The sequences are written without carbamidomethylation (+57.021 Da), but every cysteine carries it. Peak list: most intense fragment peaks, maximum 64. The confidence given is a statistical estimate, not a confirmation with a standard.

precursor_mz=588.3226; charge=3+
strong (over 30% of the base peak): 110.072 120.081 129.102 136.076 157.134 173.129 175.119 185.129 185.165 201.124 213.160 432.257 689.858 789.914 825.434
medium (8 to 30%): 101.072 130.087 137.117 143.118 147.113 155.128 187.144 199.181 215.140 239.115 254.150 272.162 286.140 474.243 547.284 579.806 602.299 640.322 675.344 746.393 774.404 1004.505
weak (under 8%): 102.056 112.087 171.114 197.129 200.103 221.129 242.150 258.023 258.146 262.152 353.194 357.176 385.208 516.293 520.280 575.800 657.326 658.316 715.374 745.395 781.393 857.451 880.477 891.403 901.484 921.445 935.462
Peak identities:
  101.07 immonium Q
  112.09 immonium R-NH3
  157.13 a2
  175.12 y1
  185.13 b2
  254.15 b3-H2O
  272.16 b3
  474.24 y4
  602.30 y5
  640.32 y11^2+
  689.86 y12^2+
  745.40 b7-H2O
  746.39 y13^2+
  781.39 y14-NH3^2+
  789.91 y14^2+
  825.43 y15^2+
  901.48 y8
Candidate: LASIVEQVSVLQNQGR plus a sodium ion in place of a proton (+21.982 Da), site not determined, very likely, 90%

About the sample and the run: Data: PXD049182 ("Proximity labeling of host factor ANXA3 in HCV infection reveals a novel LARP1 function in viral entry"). Conditions of this sample: organism: Homo sapiens; hepatitis C virus; strain: Huh7.5; material: cell lysate streptavidin pull-down; extract: biotinylated proteins, streptavidin enrichment, in-gel trypsin digest. Protease: trypsin. Spectra were recorded on Q Exactive using HCD fragmentation.